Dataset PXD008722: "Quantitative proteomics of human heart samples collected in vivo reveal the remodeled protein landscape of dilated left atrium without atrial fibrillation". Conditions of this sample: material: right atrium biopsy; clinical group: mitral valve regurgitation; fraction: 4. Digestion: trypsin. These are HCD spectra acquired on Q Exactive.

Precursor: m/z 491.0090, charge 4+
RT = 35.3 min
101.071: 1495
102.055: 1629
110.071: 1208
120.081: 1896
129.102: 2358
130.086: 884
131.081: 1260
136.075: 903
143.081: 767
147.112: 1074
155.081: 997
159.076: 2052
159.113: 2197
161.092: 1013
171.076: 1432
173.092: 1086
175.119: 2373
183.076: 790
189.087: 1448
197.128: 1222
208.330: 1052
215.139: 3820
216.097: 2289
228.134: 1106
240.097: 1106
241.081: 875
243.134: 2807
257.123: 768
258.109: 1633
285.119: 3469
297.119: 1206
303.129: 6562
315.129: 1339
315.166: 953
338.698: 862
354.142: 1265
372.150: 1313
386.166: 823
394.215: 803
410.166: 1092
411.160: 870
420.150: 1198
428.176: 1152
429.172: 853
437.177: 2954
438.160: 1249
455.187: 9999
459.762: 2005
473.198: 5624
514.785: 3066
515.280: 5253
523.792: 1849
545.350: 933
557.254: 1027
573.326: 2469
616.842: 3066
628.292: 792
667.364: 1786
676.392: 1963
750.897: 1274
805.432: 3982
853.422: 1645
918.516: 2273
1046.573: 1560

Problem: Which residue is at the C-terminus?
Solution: Arginine, R.

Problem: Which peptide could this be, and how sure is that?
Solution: LEEAGGATSVQIEMNKKR (confident, 99%)

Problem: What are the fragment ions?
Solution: 175.119 -> y1 | 545.350 -> y4 | 676.392 -> y5 | 338.698 -> y5++ | 805.432 -> y6 | 918.516 -> y7 | 459.762 -> y7++ | 1046.573 -> y8 | 523.792 -> y8++ | 573.326 -> y9++ | 616.842 -> y10++ | 667.364 -> y11++ | 243.134 -> b2 | 557.254 -> b6 | 628.292 -> b7 | 394.215 -> y6-H2O++ | 514.785 -> y8-H2O++ | 515.280 -> y8-NH3++ | 750.897 -> y14-H2O++ | 215.139 -> a2 | 240.097 -> internal EAG-H2O | 257.123 -> internal AGGA | 258.109 -> internal EAG | 315.129 -> internal EAGG | 315.166 -> internal SVQ | 101.071 -> Q immonium | 102.055 -> E immonium

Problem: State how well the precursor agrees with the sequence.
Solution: The calculated m/z is 491.0085, so the error is +1.1 ppm.

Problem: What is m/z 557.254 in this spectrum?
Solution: m/z: 557.254 | Ion: b6 | Description: the first 6 residues (LEEAGG), charge 1+

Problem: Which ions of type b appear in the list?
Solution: b2, b6 and b7.